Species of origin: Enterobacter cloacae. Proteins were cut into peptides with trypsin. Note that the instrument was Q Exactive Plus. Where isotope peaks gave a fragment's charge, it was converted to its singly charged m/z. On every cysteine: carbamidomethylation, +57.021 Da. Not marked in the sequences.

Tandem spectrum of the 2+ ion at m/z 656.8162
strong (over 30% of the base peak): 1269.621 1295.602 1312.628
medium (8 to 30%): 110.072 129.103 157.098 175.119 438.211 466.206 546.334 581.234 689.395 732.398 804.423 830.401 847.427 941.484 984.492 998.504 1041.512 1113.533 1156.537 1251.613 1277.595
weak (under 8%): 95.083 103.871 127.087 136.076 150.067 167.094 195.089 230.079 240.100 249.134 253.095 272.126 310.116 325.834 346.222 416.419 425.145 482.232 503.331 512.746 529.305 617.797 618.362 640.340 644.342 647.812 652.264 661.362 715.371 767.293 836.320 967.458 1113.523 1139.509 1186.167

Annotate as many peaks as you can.
175.119,y1
346.222,y2
546.334,y4
661.362,y5
732.398,y6
847.427,y7
984.492,y8
1041.512,y9
1156.537,y10
157.098,b2
272.126,b3
466.206,b5
581.234,b6
652.264,b7
767.293,b8
529.305,y4-NH3
644.342,y5-NH3
715.371,y6-NH3
830.401,y7-NH3
967.458,y8-NH3
512.746,y9-NH3²⁺
1139.509,y10-NH3
836.320,b9-H2O
129.103,a2
438.211,a5
647.812,precursor-H2O²⁺
1312.628,precursor
310.116,internal DGH
425.145,internal DGHD
110.072,imm H

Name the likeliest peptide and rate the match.
#1 GVDGHDADSIK(carb)R | probable, 90%

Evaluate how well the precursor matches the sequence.
m/z calculated: 656.8156. Resulting error: +0.8 ppm.